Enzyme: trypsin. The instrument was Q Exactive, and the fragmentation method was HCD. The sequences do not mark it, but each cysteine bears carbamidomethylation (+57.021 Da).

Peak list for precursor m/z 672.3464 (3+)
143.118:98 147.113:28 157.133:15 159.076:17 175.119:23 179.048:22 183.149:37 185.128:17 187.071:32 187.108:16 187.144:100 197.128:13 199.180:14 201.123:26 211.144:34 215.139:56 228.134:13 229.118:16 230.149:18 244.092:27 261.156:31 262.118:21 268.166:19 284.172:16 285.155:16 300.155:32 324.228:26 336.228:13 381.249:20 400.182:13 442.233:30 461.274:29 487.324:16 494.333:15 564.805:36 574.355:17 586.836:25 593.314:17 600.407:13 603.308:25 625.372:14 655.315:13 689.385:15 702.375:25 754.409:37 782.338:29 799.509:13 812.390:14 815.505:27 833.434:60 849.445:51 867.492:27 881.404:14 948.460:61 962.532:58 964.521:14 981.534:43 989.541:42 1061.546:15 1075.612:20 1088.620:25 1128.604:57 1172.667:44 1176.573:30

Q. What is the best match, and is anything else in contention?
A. GEIAAINGLDLDGSDLSLNK [99%]

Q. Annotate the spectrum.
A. 147.113 (y1) | 159.076 (a2) | 187.071 (b2) | 261.156 (y2) | 285.155 (int ING) | 300.155 (b3) | 400.182 (int NGLD) | 442.233 (b5) | 461.274 (y4) | 574.355 (y5) | 689.385 (y6) | 833.434 (y8) | 849.445 (y17-H2O^2) | 948.460 (y9) | 1061.546 (y10) | 1176.573 (y11)

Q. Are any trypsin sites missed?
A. It has none.

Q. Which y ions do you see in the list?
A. y1, y2, y4, y5, y6, y8, y9, y10 and y11.

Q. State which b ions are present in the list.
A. b2, b3 and b5.